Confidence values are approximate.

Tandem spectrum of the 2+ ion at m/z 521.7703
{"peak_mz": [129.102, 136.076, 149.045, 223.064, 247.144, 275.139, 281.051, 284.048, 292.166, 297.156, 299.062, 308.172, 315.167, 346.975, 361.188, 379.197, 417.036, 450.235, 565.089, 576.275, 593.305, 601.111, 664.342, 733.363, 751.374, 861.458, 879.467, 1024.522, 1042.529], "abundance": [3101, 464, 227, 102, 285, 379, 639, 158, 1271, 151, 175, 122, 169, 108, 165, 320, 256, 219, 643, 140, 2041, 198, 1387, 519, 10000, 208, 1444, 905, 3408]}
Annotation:
* 751.374 = y7
* 1042.529 = precursor
* 593.305 = y5
* 879.467 = y8
* 664.342 = y6
* 292.166 = b2
* 733.363 = y7-H2O
* 136.076 = imm Y
* 275.139 = b2-NH3
* 379.197 = b3
* 450.235 = b4
* 861.458 = b8
* 361.188 = b3-H2O
* 297.156 = y5^2+
* 576.275 = y5-NH3
First choice: YKSAPARSY - 99%
Matched intensity: 76%; Cleavages seen: 5 of 8; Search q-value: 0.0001; Species: Homo sapiens; Observed mass: 1041.526 Da; Residues the ladder does not order: P5-S8

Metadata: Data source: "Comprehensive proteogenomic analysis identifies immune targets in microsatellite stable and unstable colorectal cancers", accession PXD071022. Sample from Homo sapiens. Experimental condition: material: primary tumor tissue (colon); clinical group: colorectal adenocarcinoma; extract: HLA class I peptides (W6/32 immunoprecipitation). Which protease was used? None; the peptides were measured undigested. Run on Orbitrap Ascend.